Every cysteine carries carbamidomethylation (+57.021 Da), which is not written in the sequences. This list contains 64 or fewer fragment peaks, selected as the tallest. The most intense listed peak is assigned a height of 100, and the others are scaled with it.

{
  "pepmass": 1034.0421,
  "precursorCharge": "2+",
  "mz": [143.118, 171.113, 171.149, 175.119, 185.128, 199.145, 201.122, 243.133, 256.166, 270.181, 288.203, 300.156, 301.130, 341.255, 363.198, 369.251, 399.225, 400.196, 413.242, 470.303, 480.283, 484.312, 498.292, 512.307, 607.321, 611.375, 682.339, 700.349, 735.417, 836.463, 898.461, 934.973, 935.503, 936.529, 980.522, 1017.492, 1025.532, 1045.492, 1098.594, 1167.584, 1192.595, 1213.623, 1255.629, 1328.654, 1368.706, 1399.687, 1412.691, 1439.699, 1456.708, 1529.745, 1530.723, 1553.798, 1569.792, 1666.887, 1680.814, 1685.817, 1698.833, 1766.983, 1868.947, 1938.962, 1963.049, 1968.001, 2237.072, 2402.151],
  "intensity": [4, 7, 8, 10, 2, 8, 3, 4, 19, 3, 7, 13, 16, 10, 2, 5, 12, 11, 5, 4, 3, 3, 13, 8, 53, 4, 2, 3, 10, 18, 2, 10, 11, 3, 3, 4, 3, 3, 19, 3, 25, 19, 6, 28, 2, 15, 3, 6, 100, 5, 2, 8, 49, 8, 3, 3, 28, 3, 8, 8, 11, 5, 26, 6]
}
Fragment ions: 175.12 = y1; 363.20 = y3; 607.32 = y5; 735.42 = y6; 836.46 = y7; 1098.59 = y9; 1213.62 = y10; 1328.65 = y11; 1399.69 = y12; 700.35 = y12^2+; 1456.71 = y13; 1569.79 = y14; 1698.83 = y15; 1868.95 = y17; 934.97 = y17^2+; 1968.00 = y18; 199.15 = b2; 256.17 = b3; 369.25 = b4; 498.29 = b5; 611.38 = b6; 1680.81 = y15-18; 480.28 = b5-18; 171.15 = a2; 341.26 = a4; 1025.53 = p-17^2+; 143.12 = internal GL-28; 171.11 = internal GL; 201.12 = internal VT; 243.13 = internal LE; 270.18 = internal VGL; 300.16 = internal GLE; 399.23 = internal VGLE; 413.24 = internal GLEI
Sequence: VVGLEIGADDYVTKPFSTR (99%)
Elemental formula: C93H147N23O30
Matched intensity: 71%
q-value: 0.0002
Protein's organism: Streptomyces rimosus
Measured neutral mass: 2066.070 Da
Order not fixed by the main ion series: Y11-V12, P15-F16, S17-T18

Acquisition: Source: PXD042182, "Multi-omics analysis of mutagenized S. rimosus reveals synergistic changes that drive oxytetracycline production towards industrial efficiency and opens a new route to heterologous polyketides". Sample from Streptomyces rimosus subsp. rimosus. Sample conditions: material: cells. The digestion used trypsin. The data come from Q Exactive HF. Processing: isotope clusters collapsed and converted to charge 1; other peaks left as measured.